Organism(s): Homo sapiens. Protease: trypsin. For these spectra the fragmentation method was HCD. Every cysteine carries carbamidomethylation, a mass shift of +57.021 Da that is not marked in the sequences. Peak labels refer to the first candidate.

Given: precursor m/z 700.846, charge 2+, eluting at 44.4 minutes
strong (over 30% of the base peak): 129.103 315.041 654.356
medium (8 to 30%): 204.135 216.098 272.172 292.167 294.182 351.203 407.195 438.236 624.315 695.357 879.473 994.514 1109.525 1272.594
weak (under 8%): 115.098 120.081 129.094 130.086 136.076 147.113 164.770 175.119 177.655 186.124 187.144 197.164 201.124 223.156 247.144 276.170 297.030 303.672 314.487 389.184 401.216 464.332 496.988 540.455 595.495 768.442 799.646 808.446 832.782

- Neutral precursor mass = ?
  1399.677 Da, found by subtracting 1.00728 from the m/z and multiplying the difference by 2.

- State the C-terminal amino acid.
  K, lysine.

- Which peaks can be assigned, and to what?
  {"immonium F": 120.081, "y1-H2O": 129.103, "y1-NH3": 130.086, "immonium Y": 136.076, "y1": 147.113, "y2-H2O": 186.124, "y2": 204.135, "b2": 292.167, "y3": 351.203, "b3-H2O": 389.184, "b3": 407.195, "y4": 438.236, "y5": 624.315, "y6": 695.357, "y7": 808.446, "y8": 879.473, "y10": 1109.525, "y11": 1272.594}

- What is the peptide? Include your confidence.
  * KYN[Deamidated]DALAWSFGK: firm, 99%

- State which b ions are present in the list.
  b2 and b3.

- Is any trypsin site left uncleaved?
  1, after K1.

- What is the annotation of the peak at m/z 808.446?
  m/z 808.446, ion y7, the last 7 residues (LAWSFGK), charge 1+.

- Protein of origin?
  Disintegrin and metalloproteinase domain-containing protein 30 (ADAM30, Q9UKF2), residues 300 to 311.